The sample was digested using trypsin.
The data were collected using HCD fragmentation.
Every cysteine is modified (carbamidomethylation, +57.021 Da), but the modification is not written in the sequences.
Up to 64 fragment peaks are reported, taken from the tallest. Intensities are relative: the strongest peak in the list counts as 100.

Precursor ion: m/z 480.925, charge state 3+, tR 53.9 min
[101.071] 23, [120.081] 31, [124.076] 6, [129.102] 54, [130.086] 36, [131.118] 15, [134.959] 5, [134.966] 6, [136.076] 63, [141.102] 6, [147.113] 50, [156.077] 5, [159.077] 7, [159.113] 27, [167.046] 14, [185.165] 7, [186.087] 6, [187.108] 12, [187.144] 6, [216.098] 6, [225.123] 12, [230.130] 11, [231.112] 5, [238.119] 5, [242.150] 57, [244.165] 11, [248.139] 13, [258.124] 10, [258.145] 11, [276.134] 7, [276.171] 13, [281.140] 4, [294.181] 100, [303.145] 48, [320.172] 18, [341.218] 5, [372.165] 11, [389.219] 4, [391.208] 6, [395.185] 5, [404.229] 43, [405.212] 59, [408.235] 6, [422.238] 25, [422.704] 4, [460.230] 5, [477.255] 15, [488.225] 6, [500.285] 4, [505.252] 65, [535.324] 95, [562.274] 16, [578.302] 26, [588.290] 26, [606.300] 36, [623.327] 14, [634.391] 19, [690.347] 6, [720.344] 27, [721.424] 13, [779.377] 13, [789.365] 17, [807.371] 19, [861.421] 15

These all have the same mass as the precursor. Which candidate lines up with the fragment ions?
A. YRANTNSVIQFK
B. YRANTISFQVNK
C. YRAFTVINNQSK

Answer: A, YRANTNSVIQFK.

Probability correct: 0.99
Matched peaks: 101.07 [immonium Q] | 120.08 [immonium F] | 129.10 [y1-H2O] | 130.09 [y1-NH3] | 136.08 [immonium Y] | 147.11 [y1] | 159.11 [int(SV-CO)] | 186.09 [int(AN)] | 187.11 [int(SV)] | 216.10 [int(NT)] | 242.15 [int(IQ)] | 248.14 [int(QF-CO)] | 276.13 [int(QF)] | 276.17 [y2-H2O] | 294.18 [y2] | 303.15 [b2-NH3] | 320.17 [b2] | 341.22 [int(VIQ)] | 389.22 [int(IQF)] | 391.21 [b3] | 395.19 [b7-H2O++] | 404.23 [y3-H2O] | 405.21 [y3-NH3] | 422.24 [y3] | 477.26 [a4] | 488.23 [b4-NH3] | 505.25 [b4] | 535.32 [y4] | 578.30 [a5] | 588.29 [b5-H2O] | 606.30 [b5] | 634.39 [y5] | 720.34 [b6] | 721.42 [y6] | 779.38 [a7] | 789.37 [b7-H2O] | 807.37 [b7]